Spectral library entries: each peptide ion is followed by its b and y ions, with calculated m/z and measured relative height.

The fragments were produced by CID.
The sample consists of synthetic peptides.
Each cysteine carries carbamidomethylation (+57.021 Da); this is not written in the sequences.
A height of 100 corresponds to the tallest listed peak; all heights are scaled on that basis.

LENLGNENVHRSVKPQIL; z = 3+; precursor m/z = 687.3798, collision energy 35
(795.92,100) [b14++],(795.94,100) [y14++],(909.50,92) [y16++],(852.48,26) [y15++],(767.43,14) [y13++],
(470.26,12) [b4],(470.30,12) [y4],(908.48,11) [b16++],(965.02,10) [b17++],(243.13,10) [b2],
(357.18,10) [b3],(539.33,9) [y9++],(844.45,8) [b15++],(645.89,8) [y11++],(710.41,5) [y12++],
(598.39,5) [y5],(974.02,5) [y17++],(638.82,4) [b11++],(731.87,3) [b13++],(527.28,3) [b5],
(784.49,3) [y7],(588.86,3) [y10++],(641.33,2) [b6],(770.37,2) [b7],(884.41,2) [b8],
(983.48,1) [b9],(1120.54,1) [b10],(245.19,1) [y2],(373.24,1) [y3],(1077.65,1) [y9],
(697.46,1) [y6],(940.59,1) [y8],(299.70,1) [y5++],(349.23,1) [y6++],(1176.72,1) [y10],
(1590.83,1) [b14],(1590.87,1) [y14],(1290.76,1) [y11],(682.34,1) [b12++],(1363.67,1) [b12],
(1462.74,1) [b13]

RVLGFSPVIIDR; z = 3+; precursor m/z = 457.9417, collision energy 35
(356.72,100) [y6++],(660.38,39) [b6],(516.31,37) [y4],(428.76,35) [b8++],(485.30,29) [b9++],
(403.23,28) [y3],(379.22,20) [b7++],(400.24,14) [y7++],(330.70,13) [b6++],(258.66,12) [y4++],
(573.35,11) [b5],(712.44,11) [y6],(856.50,8) [b8],(615.38,8) [y5],(541.84,7) [b10++],
(290.15,6) [y2],(308.19,2) [y5++],(426.28,2) [b4],(369.26,1) [b3],(599.35,1) [b11++],
(799.47,1) [y7],(175.12,1) [y1],(287.18,1) [b5++],(757.44,1) [b7],(256.18,1) [b2],
(969.59,1) [b9],(202.12,1) [y3++],(558.82,1) [y10++],(502.28,1) [y9++],(185.13,1) [b3++],
(473.77,1) [y8++]

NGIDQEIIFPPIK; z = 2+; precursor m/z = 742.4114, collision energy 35
(454.30,100) [y4],(1030.52,59) [b9],(714.45,56) [y6],(1199.67,40) [y10],(601.37,33) [y5],
(883.45,17) [b8],(1337.71,14) [b12],(827.54,13) [y7],(285.16,10) [b3],(956.58,9) [y8],
(1084.64,8) [y9],(770.37,8) [b7],(657.28,7) [b6],(685.39,6) [y12++],(357.25,4) [y3],
(400.18,3) [b4],(528.24,2) [b5],(600.34,2) [y10++],(1127.57,2) [b10],(414.27,1) [y7++],
(1312.75,1) [y11],(260.20,1) [y2],(1224.63,1) [b11]

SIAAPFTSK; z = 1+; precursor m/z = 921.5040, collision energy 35
(579.31,100) [y5],(721.39,29) [y7],(650.35,27) [y6],(335.19,8) [y3],(482.26,3) [y4],
(775.40,3) [b8],(688.37,3) [b7],(587.32,2) [b6],(343.20,1) [b4],(834.47,1) [y8],
(440.25,1) [b5],(272.16,1) [b3]

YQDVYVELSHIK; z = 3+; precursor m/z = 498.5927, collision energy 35
(601.82,100) [y10++],(726.41,42) [y6],(665.85,38) [y11++],(597.37,33) [y5],(484.29,32) [y4],
(292.13,29) [b2],(669.29,26) [b5],(768.36,9) [b6],(544.31,9) [y9++],(825.48,9) [y7],
(897.40,8) [b7],(299.19,7) [y5++],(617.79,7) [b10++],(260.20,6) [y2],(506.22,6) [b4],
(407.16,6) [b3],(397.26,6) [y3],(363.71,5) [y6++],(147.11,4) [y1],(988.55,4) [y8],
(242.65,2) [y4++],(674.33,1) [b11++],(199.13,1) [y3++],(1010.48,1) [b8],(1234.57,1) [b10],
(1097.52,1) [b9],(1087.61,1) [y9],(494.78,1) [y8++]

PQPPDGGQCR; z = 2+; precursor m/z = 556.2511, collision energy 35
(443.70,100) [y8++],(886.38,57) [y8],(226.12,18) [b2],(577.25,9) [y5],(535.25,6) [b5],
(789.33,3) [y7],(692.28,2) [y6],(395.17,1) [y7++],(507.72,1) [y9++],(323.17,1) [b3],
(335.15,1) [y2],(420.22,1) [b4],(520.23,1) [y4],(175.12,1) [y1],(937.38,1) [b9],
(777.35,1) [b8],(592.27,1) [b6],(463.21,1) [y3],(289.13,1) [y5++]

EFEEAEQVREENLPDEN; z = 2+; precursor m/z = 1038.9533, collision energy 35
(1603.72,100) [b13],(474.18,53) [y4],(1115.50,22) [y9],(972.93,12) [b16++],(1490.64,12) [b12],
(962.41,11) [b8],(1376.60,10) [b11],(587.27,8) [y5],(1214.56,6) [y10],(1118.51,6) [b9],
(959.40,4) [y8],(1247.55,4) [b10],(1342.62,4) [y11],(802.37,4) [b13++],(1471.67,3) [y12],
(863.34,3) [b7],(701.31,3) [y6],(735.28,2) [b6],(1542.70,2) [y13],(908.41,2) [b15++],
(830.35,1) [y7],(850.89,1) [b14++],(900.90,1) [y15++],(606.24,1) [b5],(974.43,1) [y16++],
(1671.75,1) [y14],(836.38,1) [y14++],(736.34,1) [y12++],(406.16,1) [b3],(745.82,1) [b12++],
(535.20,1) [b4],(377.13,1) [y3],(1815.80,1) [b15],(558.25,1) [y9++],(688.80,1) [b11++],
(624.28,1) [b10++],(1700.78,1) [b14],(1800.79,1) [y15],(1944.85,1) [b16]

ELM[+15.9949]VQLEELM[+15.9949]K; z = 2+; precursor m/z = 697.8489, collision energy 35
(665.32,100) [y5],(778.40,96) [y6],(906.46,88) [y7],(536.27,71) [y4],(1005.53,51) [y8],
(576.79,39) [y9++],(407.23,20) [y3],(859.42,19) [b7],(730.38,15) [b6],(1248.59,14) [b10],
(390.17,12) [b3],(294.15,12) [y2],(617.30,11) [b5],(988.47,10) [b8],(489.24,8) [b4],
(1152.56,7) [y9],(1101.55,7) [b9],(633.33,7) [y10++],(503.27,2) [y8++],(243.13,1) [b2],
(1265.65,1) [y10],(333.16,1) [y5++]